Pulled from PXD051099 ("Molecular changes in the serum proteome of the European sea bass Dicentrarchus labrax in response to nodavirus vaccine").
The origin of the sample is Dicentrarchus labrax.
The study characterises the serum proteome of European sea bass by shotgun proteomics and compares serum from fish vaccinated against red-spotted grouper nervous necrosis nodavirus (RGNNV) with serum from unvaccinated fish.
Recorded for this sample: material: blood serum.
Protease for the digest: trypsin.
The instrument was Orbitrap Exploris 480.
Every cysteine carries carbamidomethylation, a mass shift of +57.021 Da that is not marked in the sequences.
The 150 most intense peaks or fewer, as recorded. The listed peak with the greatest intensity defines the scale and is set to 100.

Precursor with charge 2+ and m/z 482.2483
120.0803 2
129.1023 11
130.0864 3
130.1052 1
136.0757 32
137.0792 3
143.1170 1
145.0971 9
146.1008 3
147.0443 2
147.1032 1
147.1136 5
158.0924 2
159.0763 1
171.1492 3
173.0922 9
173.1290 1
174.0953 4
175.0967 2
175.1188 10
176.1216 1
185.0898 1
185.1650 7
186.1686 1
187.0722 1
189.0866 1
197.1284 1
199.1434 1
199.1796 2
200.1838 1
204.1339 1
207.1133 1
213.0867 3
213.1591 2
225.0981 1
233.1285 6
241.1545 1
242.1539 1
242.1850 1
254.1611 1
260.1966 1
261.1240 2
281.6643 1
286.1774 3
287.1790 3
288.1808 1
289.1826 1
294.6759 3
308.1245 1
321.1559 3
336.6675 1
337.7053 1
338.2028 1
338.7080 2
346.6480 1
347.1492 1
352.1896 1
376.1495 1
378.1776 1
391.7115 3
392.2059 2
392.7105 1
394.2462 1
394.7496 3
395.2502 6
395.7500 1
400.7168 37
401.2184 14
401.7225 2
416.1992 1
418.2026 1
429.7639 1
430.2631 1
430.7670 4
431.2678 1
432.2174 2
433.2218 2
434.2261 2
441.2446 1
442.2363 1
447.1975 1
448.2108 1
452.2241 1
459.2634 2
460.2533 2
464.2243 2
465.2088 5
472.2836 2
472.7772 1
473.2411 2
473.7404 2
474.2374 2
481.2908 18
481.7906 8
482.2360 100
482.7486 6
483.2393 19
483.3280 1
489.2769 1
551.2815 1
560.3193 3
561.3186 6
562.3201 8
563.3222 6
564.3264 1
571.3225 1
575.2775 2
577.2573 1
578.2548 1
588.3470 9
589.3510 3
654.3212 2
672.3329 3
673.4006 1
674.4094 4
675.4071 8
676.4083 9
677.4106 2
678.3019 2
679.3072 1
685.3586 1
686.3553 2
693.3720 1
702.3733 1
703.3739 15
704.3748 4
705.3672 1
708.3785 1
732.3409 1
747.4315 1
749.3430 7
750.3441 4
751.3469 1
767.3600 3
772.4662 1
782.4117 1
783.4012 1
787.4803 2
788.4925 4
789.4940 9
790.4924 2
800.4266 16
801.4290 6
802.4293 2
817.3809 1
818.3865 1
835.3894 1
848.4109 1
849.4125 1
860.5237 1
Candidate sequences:
* YPDVRGEK: 98%
Molecular formula: C42H66N12O14; Calculated monoisotopic mass: 962.4821 Da; Matched intensity: 34%; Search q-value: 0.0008; Protein's organism: Dicentrarchus labrax
Peak labels:
| m/z | ion |
|---|---|
| 400.7168 | y7^2 |
| 136.0757 | Imm-Y |
| 800.4266 | y7 |
| 703.3739 | y6 |
| 401.2184 | y7^2 isotope |
| 129.1023 | y1-H2O |
| 588.3470 | y5 |
| 801.4290 | y7 isotope |
| 233.1285 | a2 |
| 147.1136 | y1 |
| 704.3748 | y6 isotope |
| 130.0864 | y1-NH3 |
| 213.0867 | internal-PD |
| 391.7115 | y7-H2O^2 |
| 294.6759 | y5^2 |
| 589.3510 | y5 isotope |
| 137.0792 | Imm-Y isotope |
| 473.2411 | parent-H2O^2 |
| 473.7404 | parent-H2O^2 isotope |
| 261.1240 | b2 |
| 392.2059 | y7-NH3^2 |
| 401.7225 | y7^2 2nd isotope |
| 654.3212 | internal-PDVRGE |
| 474.2374 | parent-H2O^2 2nd isotope |
| 802.4293 | y7 2nd isotope |
| 686.3553 | y6-NH3 |
| 685.3586 | y6-H2O |
| 817.3809 | b7 |
| 352.1896 | y6^2 |
| 130.1052 | y1-H2O isotope |
| 376.1495 | b3 |
| 782.4117 | y7-H2O |
| 783.4012 | y7-NH3 |
| 489.2769 | y4 |
| 159.0763 | internal-GE-CO |
| 392.7105 | y7-NH3^2 isotope |
| 571.3225 | y5-NH3 |
| 818.3865 | b7 isotope |
| 187.0722 | internal-GE |
Likely co-fragmented peptide: LVATESEGR (2+), giving y1 175.1188, b2 213.1591, y5 577.2573, y6 678.3019, y7 749.3430, y8 848.4109